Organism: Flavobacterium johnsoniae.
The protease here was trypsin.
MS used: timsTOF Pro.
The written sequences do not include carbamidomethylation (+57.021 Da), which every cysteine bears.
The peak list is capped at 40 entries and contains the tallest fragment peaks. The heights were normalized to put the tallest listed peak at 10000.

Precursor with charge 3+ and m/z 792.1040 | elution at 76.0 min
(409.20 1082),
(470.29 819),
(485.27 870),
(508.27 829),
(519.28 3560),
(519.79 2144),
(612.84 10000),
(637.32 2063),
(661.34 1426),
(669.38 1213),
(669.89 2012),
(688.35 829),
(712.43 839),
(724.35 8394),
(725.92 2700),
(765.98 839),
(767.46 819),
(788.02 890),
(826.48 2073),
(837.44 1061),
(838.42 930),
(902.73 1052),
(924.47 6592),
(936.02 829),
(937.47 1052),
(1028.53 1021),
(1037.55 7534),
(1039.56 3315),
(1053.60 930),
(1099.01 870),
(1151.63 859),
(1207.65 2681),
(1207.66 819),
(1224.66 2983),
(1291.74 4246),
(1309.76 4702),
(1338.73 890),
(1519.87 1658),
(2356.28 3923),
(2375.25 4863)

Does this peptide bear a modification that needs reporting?
No, there is none to report.

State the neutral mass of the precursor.
A neutral mass of 2373.290 Da follows from (m/z − 1.00728) × 3.

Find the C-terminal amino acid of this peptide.
Lysine, K.

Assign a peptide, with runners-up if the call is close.
SSLIRPATINNGILSLSEVDFK
How sure: 99%

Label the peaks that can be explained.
{"y3": 409.20, "y4": 508.27, "y5": 637.32, "y6": 724.35, "y7": 837.44, "y8": 924.47, "y9": 1037.55, "y9++": 519.28, "y11": 1207.66, "b8": 826.48, "b9++": 470.29, "b10": 1053.60, "b12": 1224.66, "b12++": 612.84, "b13++": 669.38, "b14++": 725.92, "b12-NH3": 1207.65, "b15-H2O": 1519.87}

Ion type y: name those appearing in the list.
y3, y4, y5, y6, y7, y8, y9 and y11.